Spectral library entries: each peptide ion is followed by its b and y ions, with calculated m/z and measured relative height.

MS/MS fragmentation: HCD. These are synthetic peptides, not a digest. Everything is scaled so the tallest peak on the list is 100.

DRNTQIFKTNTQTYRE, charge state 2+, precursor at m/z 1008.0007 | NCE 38
272.135 ... 27.15 = b2;
304.162 ... 13.57 = y2;
386.178 ... 14.82 = b3;
467.225 ... 17.29 = y3;
487.226 ... 14.82 = b4;
552.793 ... 3.70 = b9++;
568.273 ... 13.57 = y4;
609.815 ... 3.70 = b10++;
615.284 ... 23.46 = b5;
696.331 ... 9.88 = y5;
728.369 ... 30.86 = b6;
797.379 ... 16.05 = y6;
815.415 ... 4.94 = y13++;
875.437 ... 33.33 = b7;
911.422 ... 23.46 = y7;
934.474 ... 24.69 = b15++;
950.487 ... 100.00 = y15++;
1003.532 ... 22.22 = b8;
1012.469 ... 50.63 = y8;
1104.580 ... 7.41 = b9;
1140.564 ... 37.04 = y9;
1218.623 ... 6.17 = b10;
1287.633 ... 56.79 = y10;
1400.717 ... 18.52 = y11;
1447.729 ... 4.94 = b12;
1528.775 ... 11.11 = y12;
1629.823 ... 9.88 = y13;
1743.866 ... 6.17 = y14

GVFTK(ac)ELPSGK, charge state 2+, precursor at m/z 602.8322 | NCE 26
147.113 ... 3.00 = y1;
157.097 ... 11.00 = b2;
204.134 ... 5.00 = y2;
291.166 ... 6.00 = y3;
304.166 ... 10.00 = b3;
388.219 ... 70.02 = y4;
400.729 ... 8.00 = y7++;
405.213 ... 6.00 = b4;
451.253 ... 27.00 = y8++;
501.303 ... 18.99 = y5;
524.787 ... 100.00 = y9++;
574.322 ... 2.00 = y10++;
575.319 ... 5.00 = b5;
630.346 ... 34.01 = y6;
704.361 ... 5.00 = b6;
800.451 ... 37.01 = y7;
817.445 ... 10.00 = b7;
901.499 ... 43.99 = y8;
914.498 ... 1.00 = b8;
1001.530 ... 1.00 = b9;
1048.567 ... 30.00 = y9

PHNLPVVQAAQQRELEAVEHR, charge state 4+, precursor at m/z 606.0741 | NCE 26
175.119 ... 7.00 = y1;
235.119 ... 13.00 = b2;
270.648 ... 3.00 = y4++;
280.153 ... 22.00 = b5++;
306.167 ... 5.00 = y5++;
312.178 ... 12.00 = y2;
329.687 ... 11.00 = b6++;
349.162 ... 5.00 = b3;
370.688 ... 2.00 = y6++;
379.221 ... 16.00 = b7++;
441.220 ... 9.00 = y3;
443.251 ... 24.00 = b8++;
462.246 ... 31.01 = b4;
465.576 ... 2.00 = y11+++;
478.769 ... 14.00 = b9++;
489.255 ... 4.00 = y12+++;
512.934 ... 4.00 = y13+++;
514.288 ... 4.00 = b10++;
523.615 ... 2.00 = b14+++;
540.289 ... 8.00 = y4;
555.620 ... 7.00 = y14+++;
559.299 ... 6.00 = b5;
561.309 ... 2.00 = b15+++;
569.802 ... 4.00 = y9++;
578.317 ... 1.00 = b11++;
588.643 ... 12.00 = y15+++;
604.323 ... 2.00 = b16+++;
611.326 ... 13.00 = y5;
633.831 ... 12.00 = y10++;
642.346 ... 3.00 = b12++;
654.017 ... 11.00 = y17+++;
658.367 ... 77.00 = b6;
691.711 ... 2.00 = y18+++;
697.860 ... 31.01 = y11++;
733.379 ... 68.02 = y12++;
740.369 ... 8.00 = y6;
757.436 ... 23.00 = b7;
768.898 ... 100.00 = y13++;
784.918 ... 6.00 = b14++;
832.927 ... 89.01 = y14++;
841.460 ... 5.00 = b15++;
882.461 ... 18.99 = y15++;
885.494 ... 5.00 = b8;
905.982 ... 6.00 = b16++;
931.995 ... 3.00 = y16++;
941.500 ... 5.00 = b17++;
956.531 ... 2.00 = b9;
980.522 ... 4.00 = y17++

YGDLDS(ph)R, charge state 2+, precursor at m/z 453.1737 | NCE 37
175.119 ... 100.00 = y1;
221.092 ... 43.99 = b2;
336.119 ... 38.99 = b3;
742.277 ... 12.00 = y6